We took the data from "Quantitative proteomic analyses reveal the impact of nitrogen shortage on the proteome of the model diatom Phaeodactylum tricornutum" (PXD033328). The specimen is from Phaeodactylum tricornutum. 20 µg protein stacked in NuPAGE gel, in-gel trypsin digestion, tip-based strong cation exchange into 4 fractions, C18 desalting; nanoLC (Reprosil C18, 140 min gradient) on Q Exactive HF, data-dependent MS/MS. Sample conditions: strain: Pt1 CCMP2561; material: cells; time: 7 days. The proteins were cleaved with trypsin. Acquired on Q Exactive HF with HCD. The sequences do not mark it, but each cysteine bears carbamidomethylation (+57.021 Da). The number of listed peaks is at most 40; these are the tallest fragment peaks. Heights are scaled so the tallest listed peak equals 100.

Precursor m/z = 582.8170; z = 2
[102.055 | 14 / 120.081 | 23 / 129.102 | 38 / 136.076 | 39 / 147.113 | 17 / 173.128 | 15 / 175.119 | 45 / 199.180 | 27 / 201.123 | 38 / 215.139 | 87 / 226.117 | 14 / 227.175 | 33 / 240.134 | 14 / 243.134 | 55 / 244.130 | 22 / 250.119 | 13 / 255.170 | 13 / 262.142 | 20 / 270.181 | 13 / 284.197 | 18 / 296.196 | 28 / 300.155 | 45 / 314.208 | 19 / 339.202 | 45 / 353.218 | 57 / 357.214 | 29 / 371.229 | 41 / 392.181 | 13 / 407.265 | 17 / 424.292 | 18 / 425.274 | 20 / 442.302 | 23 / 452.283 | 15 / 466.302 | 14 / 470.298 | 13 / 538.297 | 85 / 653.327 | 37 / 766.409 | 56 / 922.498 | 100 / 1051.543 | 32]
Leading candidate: IEGVLDYISR
Conf.: very strong, 99%
Could also be: none close
Molecular formula: C52H85N13O17; Calculated mass: 1163.6186 Da; Precursor mass error: +0.7 ppm; Share of listed intensity explained: 53%; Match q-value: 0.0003; Source protein: Vacuolar ATP synthase subunit D (PHATRDRAFT_51058, B7G360)
Explained peaks:
ion	m/z
E immonium	102.055
Y immonium	136.076
IS-28 internal	173.128
y1	175.119
IS internal	201.123
a2	215.139
b2	243.134
GVL internal	270.181
b3	300.155
LDY internal	392.181
y4	538.297
y5	653.327
y6	766.409
y8	922.498
y9	1051.543